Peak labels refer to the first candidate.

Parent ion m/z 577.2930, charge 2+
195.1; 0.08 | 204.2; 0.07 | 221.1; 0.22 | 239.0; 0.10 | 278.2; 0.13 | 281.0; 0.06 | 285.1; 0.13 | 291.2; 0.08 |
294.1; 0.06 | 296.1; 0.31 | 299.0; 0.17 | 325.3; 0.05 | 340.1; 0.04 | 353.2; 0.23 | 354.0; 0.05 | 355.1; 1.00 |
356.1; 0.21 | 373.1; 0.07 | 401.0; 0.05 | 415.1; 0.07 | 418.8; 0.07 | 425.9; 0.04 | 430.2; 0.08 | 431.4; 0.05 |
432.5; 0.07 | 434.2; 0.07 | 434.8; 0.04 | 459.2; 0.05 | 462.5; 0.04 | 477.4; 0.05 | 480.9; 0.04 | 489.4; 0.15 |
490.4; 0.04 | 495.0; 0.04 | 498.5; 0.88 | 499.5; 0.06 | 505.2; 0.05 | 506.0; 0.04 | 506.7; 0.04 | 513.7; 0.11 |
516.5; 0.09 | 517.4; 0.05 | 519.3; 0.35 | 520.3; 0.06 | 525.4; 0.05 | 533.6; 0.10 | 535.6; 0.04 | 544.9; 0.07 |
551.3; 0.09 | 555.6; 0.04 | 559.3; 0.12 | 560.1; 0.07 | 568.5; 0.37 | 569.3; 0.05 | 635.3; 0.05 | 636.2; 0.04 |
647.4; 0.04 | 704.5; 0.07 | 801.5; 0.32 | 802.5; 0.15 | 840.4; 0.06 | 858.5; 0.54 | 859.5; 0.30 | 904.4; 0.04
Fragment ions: y2 +GK = 204.2, y3 +S = 291.2, y5 +PM = 519.3, y6 +K = 647.4, y8 +PG = 801.5, y9 +G = 858.5, y10++ +H = 498.5, b3 +SAH = 296.1, b4 +G = 353.2, b7 +PGK = 635.3, b3-H2O = 278.2, a4 = 325.3, y10-H2O++ or b6-H2O = 489.4, prec-H2O++ = 568.5, b4 isotope = 354.0, y5 isotope = 520.3, y8 isotope = 802.5, y9 isotope = 859.5
Rank 1: SAHGPGKPMSGK
P(correct): 0.99
Could also be: -
PTMs: none; Precursor error: +0.4 ppm; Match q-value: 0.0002

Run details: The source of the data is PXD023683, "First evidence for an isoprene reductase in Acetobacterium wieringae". The sample: organism: enrichment culture (Acetobacterium wieringae and Comamonas sp.); material: cells; medium: H2/bicarbonate minimal medium; treatment: no isoprene; time: 10 days. The peptides come from proteins digested with trypsin. Which instrument and fragmentation? Orbitrap Fusion Lumos and HCD. Fragment masses are of low resolution, good to about 0.5 m/z.